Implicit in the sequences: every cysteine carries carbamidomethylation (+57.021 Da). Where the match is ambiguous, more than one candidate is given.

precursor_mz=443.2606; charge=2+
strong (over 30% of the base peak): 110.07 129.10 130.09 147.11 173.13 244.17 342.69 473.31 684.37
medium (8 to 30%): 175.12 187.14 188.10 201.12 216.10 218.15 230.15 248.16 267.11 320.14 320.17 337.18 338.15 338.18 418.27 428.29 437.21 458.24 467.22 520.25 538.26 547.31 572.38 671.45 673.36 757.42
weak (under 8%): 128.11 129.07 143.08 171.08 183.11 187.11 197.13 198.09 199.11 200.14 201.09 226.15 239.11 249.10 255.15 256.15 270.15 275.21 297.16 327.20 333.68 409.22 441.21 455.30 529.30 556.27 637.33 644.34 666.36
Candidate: KSQNPLAK - 98%
Molecular formula: C38H68N12O12
Monoisotopic mass: 884.5080 Da
Mass error: -1.5 ppm
Share of listed intensity explained: 28%
Neutral mass: 884.507 Da
Peptide ends: one end was not made by the enzyme
Order not fixed by the main ion series: S2-N4, P5-L6
Fragment matches:
ion	m/z
y1-H2O	129.10
y1-NH3	130.09
y1	147.11
b2-NH3	199.11
y2-H2O	200.14
y2-NH3	201.12
y2	218.15
y4	428.29
b4-NH3	441.21
b4	458.24
b5-NH3	538.26
y7	757.42

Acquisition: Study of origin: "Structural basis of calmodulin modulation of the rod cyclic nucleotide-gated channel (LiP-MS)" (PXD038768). The sample comes from Bos taurus. Recorded for this sample: material: rod outer segment membranes. enzyme=trypsin. Fragmentation by HCD; spectra measured on Orbitrap Exploris 480.